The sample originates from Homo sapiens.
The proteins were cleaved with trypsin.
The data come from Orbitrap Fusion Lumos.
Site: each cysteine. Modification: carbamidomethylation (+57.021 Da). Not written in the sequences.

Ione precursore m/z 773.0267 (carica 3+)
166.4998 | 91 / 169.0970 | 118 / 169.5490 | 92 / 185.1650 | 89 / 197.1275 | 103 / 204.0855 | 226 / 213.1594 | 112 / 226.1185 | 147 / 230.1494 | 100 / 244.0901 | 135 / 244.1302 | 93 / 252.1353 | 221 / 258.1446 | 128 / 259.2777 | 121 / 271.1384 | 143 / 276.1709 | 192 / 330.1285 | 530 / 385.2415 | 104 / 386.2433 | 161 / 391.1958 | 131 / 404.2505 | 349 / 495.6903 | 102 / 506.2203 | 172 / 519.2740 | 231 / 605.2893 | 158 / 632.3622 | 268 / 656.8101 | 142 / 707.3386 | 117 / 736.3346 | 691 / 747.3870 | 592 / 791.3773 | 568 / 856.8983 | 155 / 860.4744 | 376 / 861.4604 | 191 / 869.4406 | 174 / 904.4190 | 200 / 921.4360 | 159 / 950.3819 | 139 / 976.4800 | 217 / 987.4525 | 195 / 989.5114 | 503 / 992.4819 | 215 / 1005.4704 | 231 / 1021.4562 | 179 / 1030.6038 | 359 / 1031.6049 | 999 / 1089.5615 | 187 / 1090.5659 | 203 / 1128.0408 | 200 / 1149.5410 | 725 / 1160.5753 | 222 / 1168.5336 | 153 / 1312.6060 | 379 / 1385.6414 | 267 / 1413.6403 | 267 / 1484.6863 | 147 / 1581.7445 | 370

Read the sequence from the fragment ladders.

Precursor (3+) at m/z 773.0267: neutral mass 2316.058 Da.

y ions read from the C-terminal end; the starting point is water plus a proton (19.018):
y? 404.2505: +385.2327 = an unassigned stretch
y? 519.2740: +115.0235 = D
y? 632.3622: +113.0882 = L/I
y? 747.3870: +115.0248 = D
y? 860.4744: +113.0874 = L/I
y? 989.5114: +129.0370 = E
y? 1149.5410: +160.0296 = C(+57.02)
y? 1312.6060: +163.0650 = Y
y? 1413.6403: +101.0343 = T
y? 1484.6863: +71.0460 = A
y? 1581.7445: +97.0582 = P
From the end of the y ladder to the whole peptide (MH+): 735.32 = an unassigned stretch

b series, N-terminal residue first, counted from a proton (1.007):
b2 276.1709: +275.1636 = tentatively F + K, order unknown
b3 391.1958: +115.0249 = D
b4 506.2203: +115.0245 = D
b5 605.2893: +99.0690 = V
b6 736.3346: +131.0453 = M
b8 904.4190: +168.0844 = tentatively A + P, order unknown
b9 1005.4704: +101.0514 = T
b10 1168.5336: +163.0632 = Y

Together the steps give [gap 275.1636]DDVMPATYCELDLD[gap 385.2327], with each open stretch written as its mass. Mass does not tell L from I, so L stands for either.

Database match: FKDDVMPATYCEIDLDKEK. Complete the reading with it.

275.1636: FK, 275.163 by calculation
385.2327: KEK, 385.233 by calculation
Peptide mass: 2316.065 Da (calculated).

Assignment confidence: very high, 99%
Labelled peaks:
- y3, 404.2505
- y4, 519.2740
- y5, 632.3622
- y6, 747.3870
- y7, 860.4744
- y8, 989.5114
- y9, 1149.5410
- y10, 1312.6060
- y10^2, 656.8101
- y11, 1413.6403
- y11^2, 707.3386
- y12, 1484.6863
- y13, 1581.7445
- y13^2, 791.3773
- y14^2, 856.8983
- b2, 276.1709
- b3, 391.1958
- b4, 506.2203
- b5, 605.2893
- b6, 736.3346
- b8, 904.4190
- b9, 1005.4704
- b10, 1168.5336
- b17^2, 1021.4562
- y2-18, 258.1446
- y3-18, 386.2433
- b9-18, 987.4525
- internal-PA, 169.0970
- internal-KD, 244.1302
- internal-DDV, 330.1285